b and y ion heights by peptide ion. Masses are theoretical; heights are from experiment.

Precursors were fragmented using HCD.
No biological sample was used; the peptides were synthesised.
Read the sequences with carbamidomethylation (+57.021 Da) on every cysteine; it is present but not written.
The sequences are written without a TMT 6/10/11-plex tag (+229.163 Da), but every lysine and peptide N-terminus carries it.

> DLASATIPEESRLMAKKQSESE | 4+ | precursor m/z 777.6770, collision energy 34
1104.091 999 <y15++>
736.396 920 <y15+++>
788.435 803 <b6>
687.387 646 <b5>
618.017 509 <y12+++>
345.197 470 <b1>
529.318 372 <b3>
616.350 353 <b4>
458.281 255 <b2>
661.031 235 <y13+++>
901.519 196 <b7>
804.955 118 <y10++>
926.522 98 <y12++>
748.413 78 <y9++>
860.463 78 <y19+++>
936.484 78 <y6>
1055.564 78 <y14++>
1211.157 78 <y17++>
1290.191 78 <y19++>
148.060 59 <y1>
647.374 59 <y7++>
682.893 59 <y8++>
750.399 59 <b12++>
987.549 59 <b21+++>
991.043 59 <y13++>
1160.633 59 <y16++>
235.092 39 <y2>
774.091 39 <y16+++>
884.142 39 <y20+++>
1246.675 39 <y18++>
1325.710 39 <y20++>
724.741 20 <b16+++>

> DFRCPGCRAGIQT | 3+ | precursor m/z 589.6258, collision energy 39
345.197 999 <b1>
324.687 440 <b3++>
711.840 350 <y12++>
120.066 270 <y1>
959.473 140 <y9>
492.266 120 <b2>
404.702 110 <b4++>
481.739 110 <b6++>
648.367 90 <b3>
561.755 80 <b7++>
248.124 50 <y2>
638.306 50 <y11++>
703.835 50 <b10++>
1119.503 50 <y10>
760.377 40 <b11++>
862.420 30 <y8>
639.805 20 <b8++>
453.229 10 <b5++>
480.240 10 <y9++>

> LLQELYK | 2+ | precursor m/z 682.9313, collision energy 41
343.254 999 <b1>
713.440 729 <b4>
376.276 559 <y1>
456.338 509 <b2>
539.339 509 <y2>
584.397 440 <b3>
652.423 340 <y3>
826.524 290 <b5>
781.466 230 <y4>
1022.608 210 <y6>
909.524 160 <y5>
989.587 100 <b6>

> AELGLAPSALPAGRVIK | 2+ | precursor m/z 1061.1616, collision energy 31
1337.847 999 <y11>
784.477 888 <b6>
713.440 444 <b5>
1408.884 370 <y12>
969.641 333 <y7>
430.250 296 <b2>
376.276 222 <y1>
543.334 222 <b3>
600.355 222 <b4>
1152.683 222 <b10>
1578.989 222 <y14>
873.527 148 <b16++>
1039.599 148 <b9>
301.207 111 <b1>
669.427 111 <y11++>
704.945 111 <y12++>
846.540 111 <y15++>
911.062 74 <y16++>
1082.725 74 <y8>
1521.968 74 <y13>
1692.073 74 <y15>
801.551 37 <y5>
1746.047 37 <b16>
1821.116 37 <y16>